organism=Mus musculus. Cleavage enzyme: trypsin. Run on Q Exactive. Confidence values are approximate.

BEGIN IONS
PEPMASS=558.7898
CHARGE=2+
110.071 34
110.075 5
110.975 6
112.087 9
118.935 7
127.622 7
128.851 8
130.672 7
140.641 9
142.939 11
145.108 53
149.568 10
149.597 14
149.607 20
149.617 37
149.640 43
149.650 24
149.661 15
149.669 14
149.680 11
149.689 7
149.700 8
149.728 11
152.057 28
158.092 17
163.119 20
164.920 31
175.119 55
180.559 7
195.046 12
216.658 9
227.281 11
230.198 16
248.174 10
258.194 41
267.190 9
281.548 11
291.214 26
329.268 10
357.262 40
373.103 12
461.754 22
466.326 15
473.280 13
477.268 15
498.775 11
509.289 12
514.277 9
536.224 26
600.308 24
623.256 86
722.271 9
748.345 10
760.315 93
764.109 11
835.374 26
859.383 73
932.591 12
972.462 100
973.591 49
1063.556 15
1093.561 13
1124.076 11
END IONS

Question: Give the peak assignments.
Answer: 760.315 -> y7, 623.256 -> y6, 859.383 -> y8, 175.119 -> y1, 145.108 -> cleaved tag, 258.194 -> b1, 357.262 -> b2, 110.071 -> H immonium, 536.224 -> y5, 158.092 -> y1-NH3, 230.198 -> a1, 466.326 -> a3, 329.268 -> a2, 112.087 -> R-NH3 immonium

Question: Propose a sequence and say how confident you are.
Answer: [iTRAQ4plex]-LVHSGSGC[Carbamidomethyl]R [0.99]

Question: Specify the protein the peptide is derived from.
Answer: Beta-2-syntrophin (Sntb2, Q61235), residues 364 to 372.

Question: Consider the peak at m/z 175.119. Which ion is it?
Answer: Assignment for m/z 175.119: y1, i.e. the last residue (R), charge 1+.

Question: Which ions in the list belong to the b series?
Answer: b1 and b2.

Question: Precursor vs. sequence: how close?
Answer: Error in ppm: +2.0 (calculated m/z 558.7887).